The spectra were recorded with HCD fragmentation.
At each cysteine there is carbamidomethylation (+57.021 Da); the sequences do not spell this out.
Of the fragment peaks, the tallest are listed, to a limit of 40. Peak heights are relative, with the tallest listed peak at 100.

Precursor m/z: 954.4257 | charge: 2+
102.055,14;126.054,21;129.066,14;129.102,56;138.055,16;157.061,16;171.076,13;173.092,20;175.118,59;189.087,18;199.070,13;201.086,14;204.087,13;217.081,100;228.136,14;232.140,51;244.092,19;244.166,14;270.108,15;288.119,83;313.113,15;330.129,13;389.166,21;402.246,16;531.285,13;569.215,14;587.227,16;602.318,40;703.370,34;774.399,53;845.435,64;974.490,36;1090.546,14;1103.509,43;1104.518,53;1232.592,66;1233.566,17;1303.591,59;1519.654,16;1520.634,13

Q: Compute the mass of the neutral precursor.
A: The calculation (m/z − 1.00728) × 2 returns 1906.837 Da.

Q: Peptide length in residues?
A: Number of residues: 19.

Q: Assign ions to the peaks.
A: 217.081: b(2); 288.119: b(3); 845.435: y(9); 1303.591: y(13); 175.118: y(1); 774.399: y(8); 232.140: y(2); 602.318: y(6); 974.490: y(10); 703.370: y(7); 389.166: b(4); 173.092: int. AT; 189.087: a(2); 587.227: b(6)-H2O; 402.246: y(4); 270.108: b(3)-H2O; 201.086: int. EA; 102.055: immonium E; 228.136: int. AVG; 199.070: b(2)-H2O; 330.129: int. EAE; 531.285: y(5)

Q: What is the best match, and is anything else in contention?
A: SEATSEAEEEAATAEAVGR
Confidence in the match: 99%

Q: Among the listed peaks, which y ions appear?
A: y1, y2, y4, y5, y6, y7, y8, y9, y10 and y13.

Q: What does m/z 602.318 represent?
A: mz=602.318; ion=y(6); description=the last 6 residues (AEAVGR), charge 1+

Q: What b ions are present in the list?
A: b2, b3 and b4.

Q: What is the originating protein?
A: Reticulophagy regulator 2 (RETREG2, Q8NC44), residues 33 to 51.